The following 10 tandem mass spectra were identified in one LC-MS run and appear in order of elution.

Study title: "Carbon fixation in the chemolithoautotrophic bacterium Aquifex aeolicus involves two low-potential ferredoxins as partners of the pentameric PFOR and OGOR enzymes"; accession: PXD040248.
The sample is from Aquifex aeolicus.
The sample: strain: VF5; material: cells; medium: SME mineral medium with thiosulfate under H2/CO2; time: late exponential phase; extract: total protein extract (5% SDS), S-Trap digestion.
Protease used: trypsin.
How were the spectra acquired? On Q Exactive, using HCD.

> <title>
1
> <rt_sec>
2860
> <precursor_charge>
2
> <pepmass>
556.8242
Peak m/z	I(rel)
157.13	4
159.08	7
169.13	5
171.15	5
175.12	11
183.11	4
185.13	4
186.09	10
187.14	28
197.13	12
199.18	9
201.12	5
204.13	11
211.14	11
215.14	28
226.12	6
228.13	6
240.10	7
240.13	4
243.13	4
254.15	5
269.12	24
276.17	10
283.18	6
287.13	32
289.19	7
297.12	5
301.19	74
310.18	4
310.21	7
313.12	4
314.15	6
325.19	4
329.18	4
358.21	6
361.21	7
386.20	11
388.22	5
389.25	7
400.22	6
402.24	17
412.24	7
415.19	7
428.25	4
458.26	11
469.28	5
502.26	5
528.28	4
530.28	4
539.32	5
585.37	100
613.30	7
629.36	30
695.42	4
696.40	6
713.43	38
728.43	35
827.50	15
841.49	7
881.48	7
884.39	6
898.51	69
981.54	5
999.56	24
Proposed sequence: ITGQQPVITR (99%)
Calculated mass: 1111.6350 Da
Matched peaks: 159.08 [int. TG] | 175.12 [y1] | 186.09 [int. GQ] | 187.14 [a2] | 197.13 [b2-H2O] | 215.14 [b2] | 226.12 [int. QP] | 254.15 [b3-H2O] | 269.12 [int. TGQ-H2O] | 276.17 [y2] | 287.13 [int. TGQ] | 310.21 [int. PVI] | 314.15 [int. GQQ] | 325.19 [int. QPV] | 389.25 [y3] | 400.22 [b4] | 412.24 [y7-H2O(2+)] | 415.19 [int. TGQQ] | 528.28 [b5] | 585.37 [y5] | 695.42 [y6-H2O] | 696.40 [y6-NH3] | 713.43 [y6] | 841.49 [y7] | 881.48 [y8-NH3] | 898.51 [y8] | 981.54 [y9-H2O] | 999.56 [y9]

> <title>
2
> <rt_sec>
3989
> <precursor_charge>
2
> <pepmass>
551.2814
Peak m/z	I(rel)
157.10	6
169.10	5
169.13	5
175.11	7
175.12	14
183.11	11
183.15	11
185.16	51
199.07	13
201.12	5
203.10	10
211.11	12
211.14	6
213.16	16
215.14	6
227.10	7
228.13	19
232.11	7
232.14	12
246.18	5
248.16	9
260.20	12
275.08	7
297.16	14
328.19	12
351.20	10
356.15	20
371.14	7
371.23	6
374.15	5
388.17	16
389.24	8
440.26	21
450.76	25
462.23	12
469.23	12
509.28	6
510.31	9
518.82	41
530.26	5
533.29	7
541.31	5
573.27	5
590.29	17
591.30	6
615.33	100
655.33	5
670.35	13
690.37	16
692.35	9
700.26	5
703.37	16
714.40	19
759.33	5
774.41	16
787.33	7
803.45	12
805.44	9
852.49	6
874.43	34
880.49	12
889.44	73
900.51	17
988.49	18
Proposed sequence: LNC(cam)VPEELK (99%)
Calculated mass: 1100.5536 Da
Matched peaks: 211.11 [b2-NH3] | 228.13 [b2] | 260.20 [y2] | 356.15 [int. PEE] | 371.14 [b3-NH3] | 371.23 [y3-H2O] | 374.15 [int. NC(cam)V] | 388.17 [b3] | 389.24 [y3] | 469.23 [b4-H2O] | 615.33 [y5] | 714.40 [y6] | 874.43 [y7] | 988.49 [y8]

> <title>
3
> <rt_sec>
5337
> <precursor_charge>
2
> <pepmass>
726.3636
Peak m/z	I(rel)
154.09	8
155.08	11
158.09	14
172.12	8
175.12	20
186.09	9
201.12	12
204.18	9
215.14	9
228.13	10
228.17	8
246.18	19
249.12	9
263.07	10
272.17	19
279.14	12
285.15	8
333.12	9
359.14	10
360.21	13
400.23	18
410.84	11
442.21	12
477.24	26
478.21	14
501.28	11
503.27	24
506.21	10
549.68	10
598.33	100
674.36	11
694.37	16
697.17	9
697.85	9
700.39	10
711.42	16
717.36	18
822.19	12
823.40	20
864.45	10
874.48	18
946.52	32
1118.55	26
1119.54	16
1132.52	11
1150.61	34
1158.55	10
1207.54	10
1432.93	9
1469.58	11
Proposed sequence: GPM(ox)GFGGTVTAVDVK (90%)
Calculated mass: 1450.7126 Da
Matched peaks: 155.08 [b2] | 228.17 [y2-H2O] | 246.18 [y2] | 359.14 [b4] | 442.21 [b5-CH4SO] | 694.37 [precursor-CH4SO(2+)] | 697.85 [y14(2+)] | 717.36 [precursor-H2O(2+)] | 946.52 [y10] | 1150.61 [y12]

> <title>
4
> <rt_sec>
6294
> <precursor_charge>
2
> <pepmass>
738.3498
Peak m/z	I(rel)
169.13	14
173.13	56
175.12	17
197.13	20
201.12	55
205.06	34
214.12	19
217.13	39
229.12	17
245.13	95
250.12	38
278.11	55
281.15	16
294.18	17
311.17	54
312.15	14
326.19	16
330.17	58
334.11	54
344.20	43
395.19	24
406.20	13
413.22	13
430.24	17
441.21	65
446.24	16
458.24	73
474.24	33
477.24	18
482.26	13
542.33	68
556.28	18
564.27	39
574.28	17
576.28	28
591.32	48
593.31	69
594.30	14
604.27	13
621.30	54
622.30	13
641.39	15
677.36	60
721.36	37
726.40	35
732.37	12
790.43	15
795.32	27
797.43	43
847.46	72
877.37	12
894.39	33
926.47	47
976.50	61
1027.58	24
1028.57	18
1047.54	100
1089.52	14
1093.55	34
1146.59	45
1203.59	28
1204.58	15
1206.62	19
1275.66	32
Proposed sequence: GAGSGGYEAGLYAFR (90%)
Calculated mass: 1474.6841 Da
Matched peaks: 175.12 [y1] | 556.28 [y4] | 726.40 [y6] | 797.43 [y7] | 926.47 [y8] | 1089.52 [y9] | 1203.59 [y11]

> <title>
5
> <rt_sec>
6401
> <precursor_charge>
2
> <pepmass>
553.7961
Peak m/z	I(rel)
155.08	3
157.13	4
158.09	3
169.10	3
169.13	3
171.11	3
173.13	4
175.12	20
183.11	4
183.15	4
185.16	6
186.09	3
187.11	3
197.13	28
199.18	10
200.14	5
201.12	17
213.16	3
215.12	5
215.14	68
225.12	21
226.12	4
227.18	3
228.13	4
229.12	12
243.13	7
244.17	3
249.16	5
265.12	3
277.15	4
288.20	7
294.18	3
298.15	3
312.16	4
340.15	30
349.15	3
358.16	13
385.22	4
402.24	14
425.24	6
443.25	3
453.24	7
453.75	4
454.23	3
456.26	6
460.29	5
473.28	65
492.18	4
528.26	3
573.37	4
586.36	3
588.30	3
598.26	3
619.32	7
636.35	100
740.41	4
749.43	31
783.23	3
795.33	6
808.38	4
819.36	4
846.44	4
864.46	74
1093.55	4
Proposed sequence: ELDLYANLR (99%)
Calculated mass: 1105.5768 Da
Matched peaks: 158.09 [y1-NH3] | 175.12 [y1] | 186.09 [int. AN] | 200.14 [int. NL-CO] | 201.12 [int. LD-CO] | 215.14 [a2] | 225.12 [b2-H2O] | 228.13 [int. NL] | 229.12 [int. LD] | 243.13 [b2] | 249.16 [int. LY-CO] | 277.15 [int. LY] | 288.20 [y2] | 340.15 [b3-H2O] | 349.15 [int. YAN] | 358.16 [b3] | 385.22 [y3-NH3] | 402.24 [y3] | 453.24 [b4-H2O] | 456.26 [y4-NH3] | 473.28 [y4] | 619.32 [y5-NH3] | 636.35 [y5] | 749.43 [y6] | 846.44 [y7-H2O] | 864.46 [y7]

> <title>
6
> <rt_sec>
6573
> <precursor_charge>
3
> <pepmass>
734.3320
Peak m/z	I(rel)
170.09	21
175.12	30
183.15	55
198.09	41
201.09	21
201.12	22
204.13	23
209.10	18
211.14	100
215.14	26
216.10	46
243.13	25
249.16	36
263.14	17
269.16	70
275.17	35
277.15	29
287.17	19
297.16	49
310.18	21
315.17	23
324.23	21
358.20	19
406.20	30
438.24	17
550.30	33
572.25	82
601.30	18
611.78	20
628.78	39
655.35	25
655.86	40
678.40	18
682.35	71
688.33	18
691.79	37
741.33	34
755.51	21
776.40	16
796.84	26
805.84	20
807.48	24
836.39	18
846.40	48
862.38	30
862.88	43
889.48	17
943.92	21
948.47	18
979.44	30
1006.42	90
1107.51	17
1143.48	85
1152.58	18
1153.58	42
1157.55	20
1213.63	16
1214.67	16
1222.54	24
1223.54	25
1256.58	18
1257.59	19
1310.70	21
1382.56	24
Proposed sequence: GGTVYLEVC(cam)N(deam)QC(cam)HPFYAGK (98%)
Calculated mass: 2199.9718 Da
Matched peaks: 198.09 [b3-H2O] | 204.13 [y2] | 216.10 [b3] | 275.17 [y3] | 287.17 [a4] | 297.16 [b4-H2O] | 315.17 [b4] | 406.20 [int. YLE] | 438.24 [y4] | 611.78 [y10(2+)] | 682.35 [y6] | 691.79 [y11(2+)] | 741.33 [y12(2+)] | 796.84 [y13-H2O(2+)] | 805.84 [y13(2+)] | 862.38 [y14(2+)] | 862.88 [y14(2+) isotope] | 943.92 [y15(2+)] | 979.44 [b9] | 1107.51 [y9] | 1222.54 [b11] | 1223.54 [b11 isotope] | 1382.56 [b12]

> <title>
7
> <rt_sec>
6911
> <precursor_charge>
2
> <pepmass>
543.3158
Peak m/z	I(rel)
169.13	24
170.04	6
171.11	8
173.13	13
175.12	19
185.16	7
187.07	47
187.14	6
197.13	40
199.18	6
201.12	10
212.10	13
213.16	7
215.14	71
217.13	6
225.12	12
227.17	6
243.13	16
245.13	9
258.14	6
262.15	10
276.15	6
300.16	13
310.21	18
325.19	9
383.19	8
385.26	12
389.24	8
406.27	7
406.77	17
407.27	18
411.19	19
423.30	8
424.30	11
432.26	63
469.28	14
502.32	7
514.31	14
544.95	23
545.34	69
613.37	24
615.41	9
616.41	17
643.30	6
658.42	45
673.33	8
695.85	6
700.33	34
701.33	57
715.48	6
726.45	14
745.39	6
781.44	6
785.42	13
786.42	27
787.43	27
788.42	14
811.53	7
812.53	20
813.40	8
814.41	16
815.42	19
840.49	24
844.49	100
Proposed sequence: FPNLVEPLR picked at isotope +1 (90%)
Calculated mass: 1083.6077 Da
Matched peaks: 175.12 [y1] | 217.13 [a2] | 245.13 [b2] | 385.26 [y3] | 469.28 [y8(2+)] | 613.37 [y5] | 726.45 [y6] | 840.49 [y7]

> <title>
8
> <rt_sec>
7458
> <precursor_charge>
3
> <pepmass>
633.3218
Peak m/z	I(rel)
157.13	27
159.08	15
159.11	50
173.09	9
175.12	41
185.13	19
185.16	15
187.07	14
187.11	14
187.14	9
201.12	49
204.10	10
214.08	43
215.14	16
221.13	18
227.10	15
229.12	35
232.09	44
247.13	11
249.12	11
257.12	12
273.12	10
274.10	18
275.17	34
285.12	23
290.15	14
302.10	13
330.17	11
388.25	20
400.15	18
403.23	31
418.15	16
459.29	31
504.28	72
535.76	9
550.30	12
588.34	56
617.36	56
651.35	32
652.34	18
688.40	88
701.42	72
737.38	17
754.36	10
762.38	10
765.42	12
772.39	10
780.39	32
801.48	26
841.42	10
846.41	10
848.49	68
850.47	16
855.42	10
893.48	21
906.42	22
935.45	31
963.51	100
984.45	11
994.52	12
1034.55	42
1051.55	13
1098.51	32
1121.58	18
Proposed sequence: SVGSTHNAFTLETFIDR picked at isotope +3 (90%)
Calculated mass: 1893.9221 Da
Matched peaks: 159.11 [a2] | 175.12 [y1] | 187.11 [b2] | 273.12 [y2-NH3] | 290.15 [y2] | 403.23 [y3] | 550.30 [y4] | 651.35 [y5] | 754.36 [b8] | 762.38 [y6-H2O] | 780.39 [y6] | 846.41 [y15-NH3(2+)] | 893.48 [y7] | 984.45 [b10-H2O] | 994.52 [y8] | 1098.51 [b11-NH3]

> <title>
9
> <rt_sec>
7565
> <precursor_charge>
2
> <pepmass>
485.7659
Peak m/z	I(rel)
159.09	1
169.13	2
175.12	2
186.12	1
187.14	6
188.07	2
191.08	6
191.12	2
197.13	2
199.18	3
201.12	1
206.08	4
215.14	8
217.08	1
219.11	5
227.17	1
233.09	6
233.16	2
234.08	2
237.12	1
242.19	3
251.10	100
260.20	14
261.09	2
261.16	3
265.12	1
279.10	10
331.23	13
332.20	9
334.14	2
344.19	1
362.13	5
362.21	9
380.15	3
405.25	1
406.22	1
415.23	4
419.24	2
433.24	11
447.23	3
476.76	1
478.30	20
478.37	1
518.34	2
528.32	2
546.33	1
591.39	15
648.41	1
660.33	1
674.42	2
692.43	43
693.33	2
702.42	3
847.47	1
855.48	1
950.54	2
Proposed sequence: DYTLFALK (99%)
Calculated mass: 969.5171 Da
Matched peaks: 187.14 [int. TL-CO] | 191.12 [int. FA-CO] | 197.13 [int. TL-H2O] | 215.14 [int. TL] | 219.11 [int. FA] | 233.16 [int. LF-CO] | 237.12 [int. YT-CO] | 242.19 [y2-H2O] | 251.10 [a2] | 260.20 [y2] | 261.09 [b2-H2O] | 261.16 [int. LF] | 265.12 [int. YT] | 279.10 [b2] | 331.23 [y3] | 332.20 [int. LFA] | 344.19 [int. TLF-H2O] | 362.13 [b3-H2O] | 362.21 [int. TLF] | 380.15 [b3] | 419.24 [y7-H2O(2+)] | 433.24 [int. TLFA] | 476.76 [precursor-H2O(2+)] | 478.30 [y4] | 591.39 [y5] | 674.42 [y6-H2O] | 692.43 [y6] | 693.33 [b6-H2O]

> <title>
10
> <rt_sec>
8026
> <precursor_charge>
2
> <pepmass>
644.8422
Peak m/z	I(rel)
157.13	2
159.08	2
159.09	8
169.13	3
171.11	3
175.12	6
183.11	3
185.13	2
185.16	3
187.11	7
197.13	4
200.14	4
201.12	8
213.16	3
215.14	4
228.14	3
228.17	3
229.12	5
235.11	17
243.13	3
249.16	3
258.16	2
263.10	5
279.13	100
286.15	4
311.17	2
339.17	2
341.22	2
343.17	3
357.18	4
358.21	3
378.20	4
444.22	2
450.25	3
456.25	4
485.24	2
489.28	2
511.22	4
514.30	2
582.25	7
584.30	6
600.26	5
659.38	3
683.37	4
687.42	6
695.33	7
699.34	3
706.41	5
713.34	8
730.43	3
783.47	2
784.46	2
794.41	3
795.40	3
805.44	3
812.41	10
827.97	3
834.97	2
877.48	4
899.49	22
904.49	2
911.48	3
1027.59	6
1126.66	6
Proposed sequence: EVGADGALVVVPY (99%)
Calculated mass: 1287.6711 Da
Matched peaks: 157.13 [int. AL-CO] | 169.13 [int. VP-CO] | 185.13 [int. AL] | 185.16 [int. LV-CO] | 197.13 [int. VP] | 201.12 [a2] | 213.16 [int. LV] | 228.14 [int. VGA] | 229.12 [b2] | 279.13 [y2] | 339.17 [b4-H2O] | 341.22 [int. GALV] | 357.18 [b4] | 378.20 [y3] | 511.22 [b6-H2O] | 582.25 [b7-H2O] | 600.26 [b7] | 695.33 [b8-H2O] | 713.34 [b8] | 794.41 [b9-H2O] | 812.41 [b9] | 911.48 [b10]